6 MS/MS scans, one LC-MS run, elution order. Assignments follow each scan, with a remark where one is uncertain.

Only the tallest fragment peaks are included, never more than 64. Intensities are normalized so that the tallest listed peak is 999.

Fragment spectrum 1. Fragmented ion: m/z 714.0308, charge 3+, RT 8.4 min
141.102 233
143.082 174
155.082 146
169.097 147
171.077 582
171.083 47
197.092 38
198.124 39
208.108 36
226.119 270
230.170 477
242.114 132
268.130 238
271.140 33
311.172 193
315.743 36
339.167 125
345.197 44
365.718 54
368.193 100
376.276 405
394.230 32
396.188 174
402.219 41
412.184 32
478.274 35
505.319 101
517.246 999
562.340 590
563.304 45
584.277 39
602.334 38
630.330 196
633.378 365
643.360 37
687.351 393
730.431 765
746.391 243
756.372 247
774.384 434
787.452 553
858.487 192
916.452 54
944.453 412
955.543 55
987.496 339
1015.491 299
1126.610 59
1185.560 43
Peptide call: (tmt)-DGDIGSP(ox)GAP(ox)GPAGPAGEK(tmt), probability 75%
Explained peaks: {"141.102": "PA-CO internal", "143.082": "P(ox)G-CO internal", "155.082": "GP internal", "169.097": "PA internal", "171.077": "P(ox)G internal", "226.119": "GPA internal", "230.170": "whole tag", "242.114": "P(ox)GA internal", "268.130": "P(ox)GP internal", "339.167": "AP(ox)GP internal", "345.197": "b1", "365.718": "y5++", "376.276": "y1", "394.230": "y6++", "396.188": "P(ox)GPAG internal", "402.219": "b2", "412.184": "P(ox)GAP(ox)G internal", "478.274": "y8++", "505.319": "y2", "517.246": "b3", "562.340": "y3", "563.304": "y10++", "602.334": "a4", "630.330": "b4", "633.378": "y4", "687.351": "b5", "730.431": "y5", "746.391": "a6", "756.372": "b6-H2O", "774.384": "b6", "787.452": "y6", "858.487": "y7", "944.453": "b8", "955.543": "y8", "987.496": "a9", "1015.491": "b9", "1185.560": "b11"}

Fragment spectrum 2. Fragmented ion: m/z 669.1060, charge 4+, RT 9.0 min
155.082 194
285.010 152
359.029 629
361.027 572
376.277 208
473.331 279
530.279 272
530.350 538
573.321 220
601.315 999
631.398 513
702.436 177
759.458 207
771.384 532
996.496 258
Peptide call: (tmt)-GDAGAPGPAGATGAPGPQGPVGATGPK(tmt) picked at isotope +2, probability 60%; (tmt)-GDAGAPGPAGATGAPGPQ(deam)GPVGATGPK(tmt) picked at isotope +1, probability 25%
The extra dalton could be deamidation or an isotope peak.
Explained peaks, taking the likeliest candidate: {"155.082": "PG internal", "376.277": "y1", "473.331": "y2", "530.279": "b4", "530.350": "y3", "573.321": "a5", "601.315": "b5", "631.398": "y4", "702.436": "y5", "759.458": "y6"}

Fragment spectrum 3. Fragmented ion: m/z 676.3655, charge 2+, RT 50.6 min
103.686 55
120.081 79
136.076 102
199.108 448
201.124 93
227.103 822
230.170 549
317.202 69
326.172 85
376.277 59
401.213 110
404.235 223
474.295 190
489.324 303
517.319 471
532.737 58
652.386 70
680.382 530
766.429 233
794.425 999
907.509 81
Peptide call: (tmt)-SSIYNIPEVT, probability 99%
Explained peaks: {"136.076": "immonium Y", "199.108": "PE-CO internal", "201.124": "y2-H2O", "227.103": "PE internal", "230.170": "whole tag", "317.202": "b1", "326.172": "PEV internal", "404.235": "b2", "489.324": "a3", "517.319": "b3", "652.386": "a4", "680.382": "b4", "766.429": "a5", "794.425": "b5", "907.509": "b6"}

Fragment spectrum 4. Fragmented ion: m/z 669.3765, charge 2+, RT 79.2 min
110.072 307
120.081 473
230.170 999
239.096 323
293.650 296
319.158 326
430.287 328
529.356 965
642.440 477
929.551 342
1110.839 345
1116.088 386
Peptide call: (tmt)-LSVIATDINY, probability 80%
Explained peaks: {"230.170": "whole tag", "430.287": "b2", "529.356": "b3", "642.440": "b4", "929.551": "b7"}

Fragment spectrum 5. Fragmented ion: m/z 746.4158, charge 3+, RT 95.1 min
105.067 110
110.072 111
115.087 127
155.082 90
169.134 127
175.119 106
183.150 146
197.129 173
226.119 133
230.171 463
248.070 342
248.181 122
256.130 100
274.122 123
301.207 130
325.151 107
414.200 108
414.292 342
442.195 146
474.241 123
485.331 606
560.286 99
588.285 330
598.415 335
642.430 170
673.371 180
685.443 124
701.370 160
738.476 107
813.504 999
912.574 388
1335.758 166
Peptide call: (tmt)-AIAISAGVPVVPGTDAPISC(cam)L, probability 90%
Explained peaks: {"155.082": "PG internal", "169.134": "VP-CO internal", "197.129": "VP internal", "230.171": "whole tag", "248.070": "SC(cam) internal", "256.130": "PGT internal", "274.122": "y2-H2O", "301.207": "b1", "414.292": "b2", "442.195": "PGTDA internal", "474.241": "y4-H2O", "485.331": "b3", "598.415": "b4", "685.443": "b5", "738.476": "b6-H2O", "813.504": "b7", "912.574": "b8"}

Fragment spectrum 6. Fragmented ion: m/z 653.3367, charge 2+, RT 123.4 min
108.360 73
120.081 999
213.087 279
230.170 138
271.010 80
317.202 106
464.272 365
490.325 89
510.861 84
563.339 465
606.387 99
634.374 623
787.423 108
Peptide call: (tmt)-SFVAFPDFF, probability 95%
Explained peaks: {"120.081": "immonium F", "213.087": "PD internal", "230.170": "whole tag", "317.202": "b1", "464.272": "b2", "563.339": "b3", "634.374": "b4"}

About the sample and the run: The biological source of the sample is Danio rerio. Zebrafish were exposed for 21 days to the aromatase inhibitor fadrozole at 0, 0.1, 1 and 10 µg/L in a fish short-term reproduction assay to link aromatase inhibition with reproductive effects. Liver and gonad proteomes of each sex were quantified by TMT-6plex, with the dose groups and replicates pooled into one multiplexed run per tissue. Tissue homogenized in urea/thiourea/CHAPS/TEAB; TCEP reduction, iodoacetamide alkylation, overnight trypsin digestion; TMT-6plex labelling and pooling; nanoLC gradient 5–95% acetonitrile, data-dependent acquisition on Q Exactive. Sample details: material: liver; time: 21 days exposure. Protein cleavage by trypsin. Instrument: Q Exactive.